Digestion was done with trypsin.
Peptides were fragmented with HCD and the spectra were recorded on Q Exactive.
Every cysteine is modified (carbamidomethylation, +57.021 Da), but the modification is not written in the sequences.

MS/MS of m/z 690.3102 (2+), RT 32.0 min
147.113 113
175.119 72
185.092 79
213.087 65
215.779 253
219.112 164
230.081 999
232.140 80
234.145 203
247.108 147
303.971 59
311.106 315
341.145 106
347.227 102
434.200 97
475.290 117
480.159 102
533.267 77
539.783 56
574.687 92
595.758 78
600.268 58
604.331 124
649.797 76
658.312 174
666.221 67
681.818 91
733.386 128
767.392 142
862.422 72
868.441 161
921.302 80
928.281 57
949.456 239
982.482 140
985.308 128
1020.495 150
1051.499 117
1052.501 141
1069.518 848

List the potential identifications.
YM[Oxidation]SNTYEQLSK (prob. 99%)

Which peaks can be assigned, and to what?
m/z 147.113: y1
m/z 234.145: y2
m/z 247.108: b2-CH4SO
m/z 311.106: b2
m/z 347.227: y3
m/z 475.290: y4
m/z 600.268: y10-NH3²⁺
m/z 604.331: y5
m/z 658.312: precursor-CH4SO²⁺
m/z 767.392: y6
m/z 868.441: y7
m/z 982.482: y8
m/z 1051.499: y9-H2O
m/z 1052.501: y9-H2O isotope
m/z 1069.518: y9

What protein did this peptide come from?
Ubiquitin carboxyl-terminal hydrolase 4 (USP4, A6QR55), residues 187 to 197.

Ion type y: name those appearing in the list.
y1, y2, y3, y4, y5, y6, y7, y8 and y9.

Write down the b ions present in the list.
b2.